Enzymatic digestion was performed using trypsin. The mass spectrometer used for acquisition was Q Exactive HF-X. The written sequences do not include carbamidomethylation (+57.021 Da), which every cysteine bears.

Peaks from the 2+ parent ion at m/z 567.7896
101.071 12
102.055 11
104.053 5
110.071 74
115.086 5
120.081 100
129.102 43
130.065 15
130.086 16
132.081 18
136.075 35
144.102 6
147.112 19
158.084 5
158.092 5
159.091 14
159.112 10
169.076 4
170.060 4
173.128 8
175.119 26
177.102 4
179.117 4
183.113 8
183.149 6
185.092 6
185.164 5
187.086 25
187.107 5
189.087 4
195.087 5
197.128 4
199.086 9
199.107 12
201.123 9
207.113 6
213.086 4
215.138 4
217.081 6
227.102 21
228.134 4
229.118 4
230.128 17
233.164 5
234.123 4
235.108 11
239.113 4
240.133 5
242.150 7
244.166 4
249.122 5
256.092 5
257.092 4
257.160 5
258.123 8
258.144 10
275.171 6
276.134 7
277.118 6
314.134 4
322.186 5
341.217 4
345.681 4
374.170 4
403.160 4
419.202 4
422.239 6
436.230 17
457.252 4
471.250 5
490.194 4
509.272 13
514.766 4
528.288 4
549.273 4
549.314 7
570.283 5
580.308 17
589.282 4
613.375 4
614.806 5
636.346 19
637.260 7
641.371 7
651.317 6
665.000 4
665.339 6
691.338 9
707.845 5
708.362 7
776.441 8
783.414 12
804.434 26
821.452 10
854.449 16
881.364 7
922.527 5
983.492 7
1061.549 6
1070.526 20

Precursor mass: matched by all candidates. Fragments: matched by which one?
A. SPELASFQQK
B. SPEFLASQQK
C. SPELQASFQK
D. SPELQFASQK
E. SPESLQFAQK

Best fit: C
The number of matched b and y ions is 6 for A, 5 for B, 9 for C, 7 for D and 5 for E.

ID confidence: high
Fragment assignments:
ion	m/z
immonium Q	101.07
immonium E	102.06
immonium F	120.08
y1-H2O	129.10
y1-NH3	130.09
y1	147.11
b2	185.09
y2-H2O	257.16
y2-NH3	258.14
y2	275.17
b3	314.13
y6-H2O^2	345.68
y3	422.24
y4	509.27
y5	580.31
y6-NH3	691.34
y6	708.36
y7	821.45